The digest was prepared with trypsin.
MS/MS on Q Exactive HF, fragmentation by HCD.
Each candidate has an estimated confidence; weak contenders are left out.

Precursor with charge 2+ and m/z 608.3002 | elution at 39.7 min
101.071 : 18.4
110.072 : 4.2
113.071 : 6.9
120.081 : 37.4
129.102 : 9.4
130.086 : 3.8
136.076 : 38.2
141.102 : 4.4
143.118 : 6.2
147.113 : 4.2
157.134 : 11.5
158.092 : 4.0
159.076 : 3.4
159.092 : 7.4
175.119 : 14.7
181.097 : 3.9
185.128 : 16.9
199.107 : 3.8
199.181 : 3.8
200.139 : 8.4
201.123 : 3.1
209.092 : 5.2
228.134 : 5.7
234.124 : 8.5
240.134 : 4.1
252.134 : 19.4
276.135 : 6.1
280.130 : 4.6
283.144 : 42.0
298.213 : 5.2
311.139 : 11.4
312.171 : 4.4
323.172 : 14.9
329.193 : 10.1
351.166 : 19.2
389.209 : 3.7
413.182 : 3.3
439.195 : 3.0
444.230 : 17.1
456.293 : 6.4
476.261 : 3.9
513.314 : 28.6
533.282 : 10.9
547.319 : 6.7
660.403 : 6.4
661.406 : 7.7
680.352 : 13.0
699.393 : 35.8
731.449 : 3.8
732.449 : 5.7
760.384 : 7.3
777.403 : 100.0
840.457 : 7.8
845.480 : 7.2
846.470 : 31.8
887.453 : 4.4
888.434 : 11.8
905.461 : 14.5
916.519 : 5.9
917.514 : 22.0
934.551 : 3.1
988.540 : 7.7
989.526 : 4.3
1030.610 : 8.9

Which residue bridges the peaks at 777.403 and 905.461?
The two peaks differ by 128.058; this matches glutamine (Q), residue mass 128.059.

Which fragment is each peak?
175.12 (y_1), 329.19 (y_3), 476.26 (y_4), 533.28 (y_5), 680.35 (y_6), 777.40 (y_7), 389.21 (y_7++), 905.46 (y_8), 311.14 (b_2), 439.20 (b_3), 158.09 (y_1-NH3), 760.38 (y_7-NH3), 888.43 (y_8-NH3), 283.14 (a_2), 276.14 (int(FQ)), 101.07 (Imm-Q), 120.08 (Imm-F), 136.08 (Imm-Y)

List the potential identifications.
YFQPFGFGPR (confidence 0.99)
Further peaks fit a co-eluting peptide: ALLANALTSALR [z=2] - 185.13 (b_2), 298.21 (b_3), 547.32 (y_5), 660.40 (y_6), 845.48 (y_8), 916.52 (y_9)